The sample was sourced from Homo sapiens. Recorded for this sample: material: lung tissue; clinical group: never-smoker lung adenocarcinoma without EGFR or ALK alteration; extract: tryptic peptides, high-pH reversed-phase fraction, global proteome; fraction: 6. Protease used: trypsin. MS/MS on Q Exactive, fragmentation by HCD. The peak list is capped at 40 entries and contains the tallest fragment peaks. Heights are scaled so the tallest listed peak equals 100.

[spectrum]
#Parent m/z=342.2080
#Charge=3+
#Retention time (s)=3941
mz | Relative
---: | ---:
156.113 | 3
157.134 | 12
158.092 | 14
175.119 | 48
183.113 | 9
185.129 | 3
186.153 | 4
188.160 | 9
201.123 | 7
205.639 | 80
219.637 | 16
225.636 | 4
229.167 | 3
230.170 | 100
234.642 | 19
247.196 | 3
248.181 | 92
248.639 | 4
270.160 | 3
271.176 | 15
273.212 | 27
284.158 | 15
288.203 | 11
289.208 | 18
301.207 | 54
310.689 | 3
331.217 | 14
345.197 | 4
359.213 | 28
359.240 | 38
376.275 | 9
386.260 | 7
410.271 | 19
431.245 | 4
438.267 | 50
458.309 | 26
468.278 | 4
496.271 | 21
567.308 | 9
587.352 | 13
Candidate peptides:
1. [TMT6plex]-AHEVALR (almost certain)
Modified residues: a TMT 6/10/11-plex tag on the N-terminus | Chemical formula: C42[13C]4H78N13[15N]O12 | Calculated monoisotopic mass: 1023.6028 Da | Mass error: -0.6 ppm | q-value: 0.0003 | Source protein: Uncharacterized protein C15orf61 (C15orf61, A6NNL5) | Location: 7-13 | Protein's organism: Homo sapiens | Measured neutral mass: 1023.602 Da | Residues whose order the peaks leave open: none
Labelled peaks:
mz,ion
175.119,y1 +R
288.203,y2 +L
359.240,y3 +A
458.309,y4 +V
587.352,y5 +E
301.207,b1 +[TMT6plex]-A
438.267,b2 +H
219.637,b2^2
567.308,b3 +E
284.158,b3^2
158.092,y1-NH3
271.176,y2-NH3
273.212,a1
410.271,a2
157.134,internal AL-CO
185.129,internal AL
230.170,intact tag